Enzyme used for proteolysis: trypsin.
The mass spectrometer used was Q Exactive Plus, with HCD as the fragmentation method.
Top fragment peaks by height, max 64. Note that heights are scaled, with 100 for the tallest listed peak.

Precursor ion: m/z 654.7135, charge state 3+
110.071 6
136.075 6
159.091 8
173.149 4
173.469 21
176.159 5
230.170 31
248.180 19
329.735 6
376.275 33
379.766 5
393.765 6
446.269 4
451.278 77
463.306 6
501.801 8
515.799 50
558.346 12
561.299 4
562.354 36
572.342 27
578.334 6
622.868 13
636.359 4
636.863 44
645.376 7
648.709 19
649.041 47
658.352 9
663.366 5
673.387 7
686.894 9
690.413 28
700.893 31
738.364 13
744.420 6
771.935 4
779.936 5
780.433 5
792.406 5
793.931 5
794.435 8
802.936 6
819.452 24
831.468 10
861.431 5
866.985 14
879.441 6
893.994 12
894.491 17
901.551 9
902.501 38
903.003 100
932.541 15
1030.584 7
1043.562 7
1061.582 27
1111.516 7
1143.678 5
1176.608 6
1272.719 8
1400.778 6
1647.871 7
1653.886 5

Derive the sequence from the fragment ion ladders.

The precursor at m/z 654.7135 with charge 3+ has a neutral mass of 1961.119 Da.

The y ions, taken from the C-terminus, build up from water plus a proton (19.018):
y1 376.275: +357.257 = K(+229.16)
y2 562.354: +186.079 = W
y3 690.413: +128.059 = Q
y4 819.452: +129.039 = E
y5 932.541: +113.089 = L/I
y6 1061.582: +129.041 = E
y7 1176.608: +115.026 = D
Step from the last y ion to MH+: 785.52 = a gap, left open

b series, reading in from the N-terminus, initial value a proton (1.007):
b(n) 901.551: +900.544 = a gap, left open
b(n) 1030.584: +129.033 = E
b(n) 1143.678: +113.094 = L/I
b(n) 1272.719: +129.041 = E
b(n) 1400.778: +128.059 = Q
Taking water and the last b ion from MH+ leaves 543.34 = possibly K(+229.16) + W

So far the sequence reads [gap 785.52]DELEQWK(+229.16), with masses in place of the unread parts. Read L as L or I.

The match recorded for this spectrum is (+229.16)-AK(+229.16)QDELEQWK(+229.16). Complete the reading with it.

(+229.16)-AK(+229.16)Q weighs 785.517, for the gap of 785.52.
Calculated mass 1961.119 Da; observed 1961.119 Da.

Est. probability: 99%
Annotation:
immonium W: 159.09
whole tag: 230.17
b2^2+: 329.74
y1: 376.28
b3^2+: 393.77
b4^2+: 451.28
b5^2+: 515.80
y2: 562.35
b6^2+: 572.34
b7^2+: 636.86
precursor-18^3+: 648.71
precursor-17^3+: 649.04
y3-17: 673.39
y3: 690.41
b8^2+: 700.89
b9^2+: 793.93
b9^2+ iso1: 794.44
y4: 819.45
y9^2+: 831.47
b4: 901.55
y5: 932.54
b5: 1030.58
y6-18: 1043.56
y6: 1061.58
b6: 1143.68
y7: 1176.61
b7: 1272.72
b8: 1400.78